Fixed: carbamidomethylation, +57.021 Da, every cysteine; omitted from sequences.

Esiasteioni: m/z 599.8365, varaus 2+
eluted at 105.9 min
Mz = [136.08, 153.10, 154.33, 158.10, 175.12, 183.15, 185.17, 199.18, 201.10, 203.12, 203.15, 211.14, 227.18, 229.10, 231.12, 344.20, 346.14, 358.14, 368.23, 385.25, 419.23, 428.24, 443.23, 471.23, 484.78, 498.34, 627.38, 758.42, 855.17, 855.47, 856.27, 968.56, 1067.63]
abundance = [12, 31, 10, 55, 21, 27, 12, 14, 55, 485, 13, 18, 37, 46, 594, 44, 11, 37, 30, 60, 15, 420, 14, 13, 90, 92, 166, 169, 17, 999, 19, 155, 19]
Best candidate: MVLPMELPIR (prob. 0.99)
Modifications: none; Formula: C54H95N13O13S2; Precursor mass error: -2.4 ppm; Intensity explained: 93%; Bonds covered: 8 of 9; Precursor neutral mass: 1197.658 Da; Order taken from the database: P8-I9
Fragment ions: 175.12 = y1, 385.25 = y3, 498.34 = y4, 627.38 = y5, 758.42 = y6, 855.47 = y7, 428.24 = y7^2+, 968.56 = y8, 484.78 = y8^2+, 1067.63 = y9, 231.12 = b2, 344.20 = b3, 368.23 = y3-NH3, 203.12 = a2, 183.15 = internal LP-CO, 201.10 = internal PM-CO, 211.14 = internal LP, 229.10 = internal PM, 358.14 = internal PME, 471.23 = internal LPME

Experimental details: The sample under study is from Cricetulus griseus. Sample details: strain: CHO-K1 (monoclonal antibody producing); material: cells; medium: SFM-II; treatment: temperature shift to 31 °C. Enzyme used for proteolysis: trypsin. Instrument and fragmentation method: Orbitrap Eclipse, HCD.